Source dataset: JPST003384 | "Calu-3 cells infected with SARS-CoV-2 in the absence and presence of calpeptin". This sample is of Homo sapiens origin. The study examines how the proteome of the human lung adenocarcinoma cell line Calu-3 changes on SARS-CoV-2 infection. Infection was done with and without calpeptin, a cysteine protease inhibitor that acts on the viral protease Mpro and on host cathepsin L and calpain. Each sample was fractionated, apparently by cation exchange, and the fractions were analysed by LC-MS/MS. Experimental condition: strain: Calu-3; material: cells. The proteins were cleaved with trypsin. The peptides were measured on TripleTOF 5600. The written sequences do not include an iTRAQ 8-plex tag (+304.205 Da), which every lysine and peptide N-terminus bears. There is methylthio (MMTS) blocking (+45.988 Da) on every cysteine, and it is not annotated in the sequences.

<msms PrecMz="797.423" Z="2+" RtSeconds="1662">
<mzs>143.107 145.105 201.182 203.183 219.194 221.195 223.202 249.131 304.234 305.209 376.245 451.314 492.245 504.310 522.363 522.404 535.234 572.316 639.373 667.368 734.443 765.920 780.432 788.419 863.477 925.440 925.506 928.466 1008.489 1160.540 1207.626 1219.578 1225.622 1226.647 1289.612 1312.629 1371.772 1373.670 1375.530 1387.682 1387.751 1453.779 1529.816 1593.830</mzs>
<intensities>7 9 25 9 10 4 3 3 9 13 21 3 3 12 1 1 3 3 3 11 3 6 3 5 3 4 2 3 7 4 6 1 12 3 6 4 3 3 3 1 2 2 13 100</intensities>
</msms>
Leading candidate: AQYEEM[+15.9949]AK [0.95]
Modifications: oxidation on M6
Molecular formula: C55[13C]14H112N16[15N]2O22S
Monoisotopic mass: 1592.8330 Da
Matched intensity: 53%
Backbone bonds with an ion: 6 of 7
Protein match: Keratin, type II cytoskeletal 7 (KRT7, P08729)
Position in protein: 266-273
Organism: Homo sapiens
Residues whose order the peaks leave open: none
Fragment annotation: y1 451.314, y2 522.363, b1 376.245, b2 504.310, b3 667.368, b5 925.440, y4-H2O 780.432, y5-CH4SO 863.477, b6-CH4SO 1008.489, a3 639.373, precursor-H2O 2+ 788.419, precursor 1593.830, intact tag 305.209